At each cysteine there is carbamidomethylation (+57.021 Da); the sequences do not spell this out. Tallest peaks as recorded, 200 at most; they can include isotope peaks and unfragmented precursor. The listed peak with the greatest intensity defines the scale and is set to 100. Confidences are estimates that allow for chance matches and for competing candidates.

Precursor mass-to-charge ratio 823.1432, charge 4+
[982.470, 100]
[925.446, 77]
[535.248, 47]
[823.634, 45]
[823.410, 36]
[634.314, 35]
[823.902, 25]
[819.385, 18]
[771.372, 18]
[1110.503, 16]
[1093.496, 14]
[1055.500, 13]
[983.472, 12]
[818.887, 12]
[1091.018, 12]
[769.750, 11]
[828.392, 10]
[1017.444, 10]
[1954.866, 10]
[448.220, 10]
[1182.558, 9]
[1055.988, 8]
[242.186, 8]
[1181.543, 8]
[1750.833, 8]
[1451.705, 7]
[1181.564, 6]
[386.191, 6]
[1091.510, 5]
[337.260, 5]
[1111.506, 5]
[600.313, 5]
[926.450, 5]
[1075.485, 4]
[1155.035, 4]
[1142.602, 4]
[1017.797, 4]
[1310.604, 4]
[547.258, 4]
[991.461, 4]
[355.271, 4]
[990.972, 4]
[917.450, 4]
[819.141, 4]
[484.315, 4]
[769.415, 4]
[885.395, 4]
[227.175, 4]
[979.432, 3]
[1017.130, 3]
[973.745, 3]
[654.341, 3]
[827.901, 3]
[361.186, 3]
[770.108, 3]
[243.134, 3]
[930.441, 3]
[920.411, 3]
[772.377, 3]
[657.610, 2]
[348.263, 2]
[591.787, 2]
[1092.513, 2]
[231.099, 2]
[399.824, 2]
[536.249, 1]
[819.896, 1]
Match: KLLEQTFGSHGHDADLTEEAQGPGHVSSGER (secure, 99%)
Precursor error: +1.3 ppm; Protein match: Plasma membrane channel protein (SMACR_00943, A0A8S8ZTD7); Location: 657-687; Order taken from the database: K1-L2, Q5-H12, D13-D15, L16-E18, A20-Q21, G29-R31
Annotation: 982.47 y10 | 925.45 y9 | 535.25 y5 | 634.31 y6 | 819.39 b15^2 13C | 771.37 y7 | 1093.50 y11-NH3 | 983.47 y10 13C | 818.89 b15^2 | 828.39 y8 | 1954.87 y19 | 448.22 y4 | 1182.56 y12 13C | 242.19 b2 | 1181.56 y12 | 386.19 y7^2 | 337.26 b3-H2O | 926.45 y9 13C | 1310.60 y13 | 547.26 y11-NH3^2 | 355.27 b3 | 917.45 b17-NH3^2 | 484.32 b4 | 227.18 LL internal | 361.19 y3 | 243.13 LE internal | 772.38 y7 13C | 231.10 TE internal | 536.25 y5 13C

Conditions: Species sampled: Sordaria macrospora. Recorded for this sample: strain: R19027 (wild type); genotype: wild type; genome: PRJNA391581; material: mycelium; time: 7 days; medium: BMM liquid medium; method: trypsin digestion, pH 8. The peptides come from proteins digested with trypsin.